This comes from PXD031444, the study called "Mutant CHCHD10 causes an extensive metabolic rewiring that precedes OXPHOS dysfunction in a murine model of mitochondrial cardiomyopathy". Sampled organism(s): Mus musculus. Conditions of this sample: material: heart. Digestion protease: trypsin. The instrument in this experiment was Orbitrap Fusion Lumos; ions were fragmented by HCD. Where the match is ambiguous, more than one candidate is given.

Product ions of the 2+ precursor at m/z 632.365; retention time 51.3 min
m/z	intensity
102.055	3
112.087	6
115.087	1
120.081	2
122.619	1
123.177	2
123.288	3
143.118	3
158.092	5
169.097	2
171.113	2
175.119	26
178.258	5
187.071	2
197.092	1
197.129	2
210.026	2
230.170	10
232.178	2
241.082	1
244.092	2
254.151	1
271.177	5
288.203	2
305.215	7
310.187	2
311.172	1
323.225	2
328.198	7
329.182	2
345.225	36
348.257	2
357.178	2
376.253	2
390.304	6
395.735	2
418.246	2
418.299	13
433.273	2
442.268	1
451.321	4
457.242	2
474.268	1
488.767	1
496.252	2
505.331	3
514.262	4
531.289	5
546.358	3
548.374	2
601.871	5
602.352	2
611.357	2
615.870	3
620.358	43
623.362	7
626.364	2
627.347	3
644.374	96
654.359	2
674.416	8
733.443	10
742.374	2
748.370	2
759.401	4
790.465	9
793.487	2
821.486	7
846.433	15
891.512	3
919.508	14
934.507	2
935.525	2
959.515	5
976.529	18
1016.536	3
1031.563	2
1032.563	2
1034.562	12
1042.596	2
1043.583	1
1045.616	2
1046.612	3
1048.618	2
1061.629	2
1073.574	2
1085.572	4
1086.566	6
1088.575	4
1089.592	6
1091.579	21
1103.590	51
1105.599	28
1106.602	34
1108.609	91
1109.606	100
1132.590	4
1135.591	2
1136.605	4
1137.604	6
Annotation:
175.119  y1 +R
288.203  y2 +I
345.225  y3 +G
474.268  y4 +E
531.289  y5 +G
644.374  y6 +I
759.401  y7 +D
846.433  y8 +S
418.299  b1 +(tmtpro)-L
505.331  b2 +S
620.358  b3 +D
733.443  b4 +I
790.465  b5 +G
919.508  b6 +E
976.529  b7 +G
158.092  y1-17
271.177  y2-17
328.198  y3-17
457.242  y4-17
514.262  y5-17
626.364  y6-18
627.347  y6-17
742.374  y7-17
602.352  b3-18
390.304  a1
891.512  a6
623.362  parent-18^2
244.092  internal GEG
357.178  internal IGEG
102.055  imm. E
112.087  imm. R-17
305.215  cleaved tag
Leading candidate: (tmtpro)-LSDIGEGIR
Posterior probability: 99%
Other contenders: none found
Bonds covered: 8 of 8
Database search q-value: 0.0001
Protein's organism: Mus musculus
Precursor neutral mass: 1262.715 Da
Order not shown by the fragments: none